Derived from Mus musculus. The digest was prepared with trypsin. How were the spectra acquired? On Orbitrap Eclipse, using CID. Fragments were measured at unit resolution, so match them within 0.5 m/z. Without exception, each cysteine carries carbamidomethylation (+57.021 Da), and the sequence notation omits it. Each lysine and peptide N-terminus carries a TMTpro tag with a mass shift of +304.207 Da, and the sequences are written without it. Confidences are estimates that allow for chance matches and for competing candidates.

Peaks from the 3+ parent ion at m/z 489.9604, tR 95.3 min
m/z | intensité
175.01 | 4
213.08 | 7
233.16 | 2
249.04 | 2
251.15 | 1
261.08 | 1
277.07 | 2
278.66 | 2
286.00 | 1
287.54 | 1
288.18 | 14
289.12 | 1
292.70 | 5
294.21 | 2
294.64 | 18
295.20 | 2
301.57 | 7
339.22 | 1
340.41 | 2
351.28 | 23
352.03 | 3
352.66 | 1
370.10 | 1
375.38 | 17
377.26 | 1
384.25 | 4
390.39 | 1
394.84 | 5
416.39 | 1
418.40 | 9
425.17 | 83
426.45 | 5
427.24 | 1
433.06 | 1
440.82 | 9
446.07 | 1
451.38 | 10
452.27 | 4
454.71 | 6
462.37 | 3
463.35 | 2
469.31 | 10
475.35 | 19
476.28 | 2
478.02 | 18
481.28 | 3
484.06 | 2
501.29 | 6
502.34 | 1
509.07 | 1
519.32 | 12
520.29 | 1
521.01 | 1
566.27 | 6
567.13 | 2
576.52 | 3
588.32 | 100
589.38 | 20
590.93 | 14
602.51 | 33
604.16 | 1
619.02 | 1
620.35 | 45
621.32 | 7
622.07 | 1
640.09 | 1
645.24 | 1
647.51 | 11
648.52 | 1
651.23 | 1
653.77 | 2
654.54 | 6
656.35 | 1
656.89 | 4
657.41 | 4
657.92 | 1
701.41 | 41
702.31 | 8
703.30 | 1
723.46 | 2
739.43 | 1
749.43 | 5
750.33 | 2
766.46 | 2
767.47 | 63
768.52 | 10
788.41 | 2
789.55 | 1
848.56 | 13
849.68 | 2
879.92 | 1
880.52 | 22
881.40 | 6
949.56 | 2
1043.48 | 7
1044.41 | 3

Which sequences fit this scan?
{"LTTFLYHLR": 0.99}

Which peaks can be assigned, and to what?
[(175.01, "y_1"), (213.08, "y_3++"), (288.18, "y_2"), (294.64, "y_4++"), (351.28, "y_5++"), (375.38, "b_4-H2O++"), (384.25, "b_4++"), (418.40, "b_1"), (425.17, "y_3"), (440.82, "b_5++"), (475.35, "y_7++"), (501.29, "b_2-H2O"), (502.34, "b_2-H2O isotope"), (519.32, "b_2"), (520.29, "b_2 isotope"), (588.32, "y_4"), (589.38, "y_4 isotope"), (590.93, "b_7++"), (620.35, "b_3"), (621.32, "b_3 isotope"), (647.51, "b_8++"), (701.41, "y_5"), (702.31, "y_5 isotope"), (749.43, "b_4-H2O"), (750.33, "b_4-H2O isotope"), (767.47, "b_4"), (768.52, "b_4 isotope"), (848.56, "y_6"), (849.68, "y_6 isotope"), (880.52, "b_5"), (881.40, "b_5 isotope"), (949.56, "y_7"), (1043.48, "b_6"), (1044.41, "b_6 isotope")]

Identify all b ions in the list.
b1, b2, b3, b4, b5, b6, b7 and b8.

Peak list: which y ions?
y1, y2, y3, y4, y5, y6 and y7.

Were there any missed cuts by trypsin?
No.